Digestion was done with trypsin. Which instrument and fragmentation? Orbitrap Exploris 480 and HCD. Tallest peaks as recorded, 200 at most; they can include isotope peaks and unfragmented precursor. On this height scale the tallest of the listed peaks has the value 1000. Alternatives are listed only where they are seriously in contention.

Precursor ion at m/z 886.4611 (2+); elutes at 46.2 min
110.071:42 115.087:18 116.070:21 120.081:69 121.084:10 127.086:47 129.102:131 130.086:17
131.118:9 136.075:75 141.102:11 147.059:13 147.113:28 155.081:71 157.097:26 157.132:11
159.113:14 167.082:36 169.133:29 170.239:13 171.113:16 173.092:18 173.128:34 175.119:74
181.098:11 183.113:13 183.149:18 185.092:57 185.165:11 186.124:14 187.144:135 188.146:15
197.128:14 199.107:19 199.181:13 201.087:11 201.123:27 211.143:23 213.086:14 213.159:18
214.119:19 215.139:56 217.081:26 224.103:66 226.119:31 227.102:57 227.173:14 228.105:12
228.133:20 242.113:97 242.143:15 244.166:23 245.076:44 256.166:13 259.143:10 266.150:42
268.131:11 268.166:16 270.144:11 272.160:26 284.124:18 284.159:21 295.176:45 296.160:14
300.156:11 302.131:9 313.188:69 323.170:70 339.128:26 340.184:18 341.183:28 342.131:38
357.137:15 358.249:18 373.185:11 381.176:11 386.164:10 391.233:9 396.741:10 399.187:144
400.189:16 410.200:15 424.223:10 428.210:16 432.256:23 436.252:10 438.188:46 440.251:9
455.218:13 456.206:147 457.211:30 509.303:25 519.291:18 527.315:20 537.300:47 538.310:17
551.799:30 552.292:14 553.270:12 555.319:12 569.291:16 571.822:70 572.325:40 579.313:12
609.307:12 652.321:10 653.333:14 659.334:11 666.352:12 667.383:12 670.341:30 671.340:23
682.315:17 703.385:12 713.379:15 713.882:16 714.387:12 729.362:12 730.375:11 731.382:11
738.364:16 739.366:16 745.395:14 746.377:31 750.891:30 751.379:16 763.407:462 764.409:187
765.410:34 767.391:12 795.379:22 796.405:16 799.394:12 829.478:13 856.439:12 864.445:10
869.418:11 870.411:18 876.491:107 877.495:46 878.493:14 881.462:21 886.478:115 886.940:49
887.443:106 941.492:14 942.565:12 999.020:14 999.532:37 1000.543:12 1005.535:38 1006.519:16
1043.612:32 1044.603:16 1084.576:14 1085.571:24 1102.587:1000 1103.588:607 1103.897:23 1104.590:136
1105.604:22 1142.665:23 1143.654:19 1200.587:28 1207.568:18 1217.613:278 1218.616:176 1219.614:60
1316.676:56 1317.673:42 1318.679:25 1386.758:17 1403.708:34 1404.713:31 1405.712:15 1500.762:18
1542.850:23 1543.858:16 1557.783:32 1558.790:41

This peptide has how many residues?
It contains 17 residues.

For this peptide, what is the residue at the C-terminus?
It is arginine (R).

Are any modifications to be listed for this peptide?
No, there is none to report.

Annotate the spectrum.
y1 (175.119); y4 (432.256); y6 (666.352); y7 (763.407); y8 (876.491); y9 (1005.535); y10 (1102.587); y10++ (551.799); y11 (1217.613); y11++ (609.307); y12 (1316.676); y13 (1403.708); y14 (1500.762); y14++ (750.891); y15 (1557.783); b2 (215.139); b3 (272.160); b7 (670.341); b8 (767.391); y7-H2O (745.395); y7-NH3 (746.377); y10-H2O (1084.576); y11-NH3 (1200.587); b2-H2O (197.128); b6-H2O (537.300); a2 (187.144); a3 (244.166); int GP-CO (127.086); int GP (155.081); int PS-CO (157.097); int PS-H2O (167.082); int LG (171.113); int IP-CO (183.149); int PS (185.092); int PE-CO (199.107); int IP (211.143); int DP (213.086); int GPS-H2O (224.103); int PE (227.102); int GPS (242.113); int PSV-H2O (266.150); int LGP (268.166); int PSV (284.159); int PEI (340.184); int GPSV (341.183); int DPE (342.131); int PSVD (399.187); int PEIPSF (671.340); imm(F) (120.081); imm(F) isotope (121.084); a2 isotope (188.146); int PE isotope (228.105); int PSVD isotope (400.189); y7 isotope (764.409); y7 2nd isotope (765.410); y8 isotope (877.495); y8 2nd isotope (878.493); y10 isotope (1103.588); y10 2nd isotope (1104.590); y11 isotope (1218.616); y11 2nd isotope (1219.614); y12 isotope (1317.673); y12 2nd isotope (1318.679); y13 isotope (1404.713); y13 2nd isotope (1405.712); y15 isotope (1558.790)

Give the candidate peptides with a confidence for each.
TLGPSVDPEIPSFSGLR
Reliability: secure, 99%

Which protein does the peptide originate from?
DnaJ homolog subfamily C member 14 (DNAJC14, Q6Y2X3), residues 24 to 40.

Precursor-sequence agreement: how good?
Using the theoretical m/z of 886.4649, one obtains an error of -4.3 ppm.

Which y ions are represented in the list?
y1, y4, y6, y7, y8, y9, y10, y11, y12, y13, y14 and y15.

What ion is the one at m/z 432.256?
The peak at m/z 432.256 comes from y4, that is, the last 4 residues (SGLR), charge 1+.